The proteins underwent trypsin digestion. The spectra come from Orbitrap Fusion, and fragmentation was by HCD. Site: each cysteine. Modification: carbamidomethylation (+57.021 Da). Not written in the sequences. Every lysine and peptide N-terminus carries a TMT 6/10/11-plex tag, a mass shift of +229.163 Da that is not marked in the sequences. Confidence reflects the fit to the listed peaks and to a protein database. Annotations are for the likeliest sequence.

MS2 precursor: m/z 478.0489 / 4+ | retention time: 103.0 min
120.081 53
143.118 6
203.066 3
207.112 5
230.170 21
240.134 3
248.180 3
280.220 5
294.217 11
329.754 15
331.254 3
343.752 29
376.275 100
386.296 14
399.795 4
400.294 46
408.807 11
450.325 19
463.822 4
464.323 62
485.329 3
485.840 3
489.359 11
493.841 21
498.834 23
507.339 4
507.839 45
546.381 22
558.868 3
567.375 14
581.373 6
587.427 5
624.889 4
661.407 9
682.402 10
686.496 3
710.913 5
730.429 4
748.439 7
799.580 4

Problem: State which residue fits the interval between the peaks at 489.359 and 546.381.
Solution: gap=57.022; residue=glycine (G); residue mass=57.021

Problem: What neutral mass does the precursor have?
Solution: From (m/z − 1.00728) × 4 we get 1908.166 Da.

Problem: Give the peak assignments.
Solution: 376.275: y(1), 489.359: y(2), 546.381: y(3), 661.407: y(4), 748.439: y(5), 587.427: b(1), 294.217: b(1)^2, 686.496: b(2), 343.752: b(2)^2, 799.580: b(3), 400.294: b(3)^2, 464.323: b(4)^2, 507.839: b(5)^2, 581.373: b(6)^2, 624.889: b(7)^2, 682.402: b(8)^2, 710.913: b(9)^2, 730.429: y(5)-H2O, 498.834: b(5)-H2O^2, 203.066: SD internal, 120.081: imm F, 230.170: intact tag

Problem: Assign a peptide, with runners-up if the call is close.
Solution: KVLQSFSDGLK
Estimated probability: 99%

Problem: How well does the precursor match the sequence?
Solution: That is an error of +0.6 ppm, since the calculated m/z is 478.0486.

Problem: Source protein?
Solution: Hemoglobin subunit beta (HBB, P02067), residues 67 to 77; number of other genes with the same peptide: 9.

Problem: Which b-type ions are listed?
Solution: b1, b2, b3, b4, b5, b6, b7, b8 and b9.

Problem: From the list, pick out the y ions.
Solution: y1, y2, y3, y4 and y5.